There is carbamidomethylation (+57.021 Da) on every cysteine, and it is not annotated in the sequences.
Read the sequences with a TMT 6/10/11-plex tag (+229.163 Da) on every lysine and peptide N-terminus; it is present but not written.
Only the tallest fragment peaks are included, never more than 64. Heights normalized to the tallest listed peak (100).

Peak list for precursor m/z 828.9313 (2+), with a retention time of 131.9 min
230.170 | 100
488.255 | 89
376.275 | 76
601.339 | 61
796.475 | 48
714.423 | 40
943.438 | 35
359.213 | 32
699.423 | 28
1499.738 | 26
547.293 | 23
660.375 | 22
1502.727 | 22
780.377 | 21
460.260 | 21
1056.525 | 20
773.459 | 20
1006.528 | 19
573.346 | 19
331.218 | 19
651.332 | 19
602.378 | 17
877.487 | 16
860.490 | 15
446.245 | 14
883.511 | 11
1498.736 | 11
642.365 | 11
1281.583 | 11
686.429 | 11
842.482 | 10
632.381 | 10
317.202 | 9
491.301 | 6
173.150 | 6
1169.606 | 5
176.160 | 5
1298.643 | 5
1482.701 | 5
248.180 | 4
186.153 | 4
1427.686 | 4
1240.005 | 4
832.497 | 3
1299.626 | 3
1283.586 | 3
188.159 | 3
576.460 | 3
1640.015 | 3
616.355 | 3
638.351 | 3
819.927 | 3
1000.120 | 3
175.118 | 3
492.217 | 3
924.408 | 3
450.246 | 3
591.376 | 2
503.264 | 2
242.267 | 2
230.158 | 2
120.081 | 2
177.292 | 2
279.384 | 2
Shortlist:
- EEIIYECDK (confidence 99%)
Modifications: only the fixed ones
Formula: C67[13C]8H119N13[15N]2O24S
Calculated mass: 1655.8482 Da
Explained intensity: 62%
Bonds covered: 8 of 8
Source protein: C4b-binding protein alpha chain (C4BPA, P04003)
Peak identities: 376.275 (y(1)), 491.301 (y(2)), 651.332 (y(3)), 780.377 (y(4)), 943.438 (y(5)), 1056.525 (y(6)), 1169.606 (y(7)), 1298.643 (y(8)), 359.213 (b(1)), 488.255 (b(2)), 601.339 (b(3)), 714.423 (b(4)), 877.487 (b(5)), 1006.528 (b(6)), 1281.583 (b(8)), 331.218 (a(1)), 460.260 (a(2)), 573.346 (a(3)), 686.429 (a(4)), 819.927 (parent-H2O++), 230.170 (cleaved tag)

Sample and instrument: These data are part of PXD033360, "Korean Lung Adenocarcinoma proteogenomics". The specimen is from Homo sapiens. Sample conditions: material: lung tissue; clinical group: never-smoker lung adenocarcinoma without EGFR or ALK alteration; extract: tryptic peptides, high-pH reversed-phase fraction, global proteome; fraction: 13. The sample was digested using trypsin. Instrument and fragmentation method: Q Exactive, HCD.